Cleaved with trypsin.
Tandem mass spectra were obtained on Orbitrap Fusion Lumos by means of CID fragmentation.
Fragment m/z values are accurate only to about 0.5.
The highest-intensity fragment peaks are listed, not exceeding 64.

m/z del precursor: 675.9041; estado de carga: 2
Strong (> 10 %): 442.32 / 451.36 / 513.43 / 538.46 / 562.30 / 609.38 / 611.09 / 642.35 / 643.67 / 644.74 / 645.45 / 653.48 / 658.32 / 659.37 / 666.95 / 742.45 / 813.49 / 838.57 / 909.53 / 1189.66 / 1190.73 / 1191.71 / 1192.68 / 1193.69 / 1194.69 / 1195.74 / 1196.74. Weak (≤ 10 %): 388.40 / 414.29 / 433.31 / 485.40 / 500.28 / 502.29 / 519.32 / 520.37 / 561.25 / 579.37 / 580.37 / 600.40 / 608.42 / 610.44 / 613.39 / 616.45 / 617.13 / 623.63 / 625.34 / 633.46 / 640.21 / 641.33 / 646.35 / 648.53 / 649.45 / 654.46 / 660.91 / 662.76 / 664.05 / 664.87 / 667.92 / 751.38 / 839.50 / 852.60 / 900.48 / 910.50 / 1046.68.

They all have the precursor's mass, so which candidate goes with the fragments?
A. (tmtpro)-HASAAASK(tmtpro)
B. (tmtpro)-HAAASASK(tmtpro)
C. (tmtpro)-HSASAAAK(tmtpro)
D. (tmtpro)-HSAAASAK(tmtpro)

The peptide is (tmtpro)-HASAAASK(tmtpro) (A). For the b and y ions, the match counts are 12 for A, 10 for B, 7 for C and 8 for D.

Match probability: 0.99
Explained peaks:
666.95 → precursor-18^2
909.53 → y7
513.43 → b2
838.57 → y6
442.32 → b1
653.48 → b4-18
742.45 → b5
538.46 → y2
451.36 → y1
813.49 → b6
609.38 → y3
600.40 → b3
414.29 → a1
751.38 → y5
910.50 → y7 13C
485.40 → a2
654.46 → b4-18 13C
520.37 → y2-18
839.50 → y6 13C
610.44 → y3 13C
900.48 → b7
433.31 → y1-18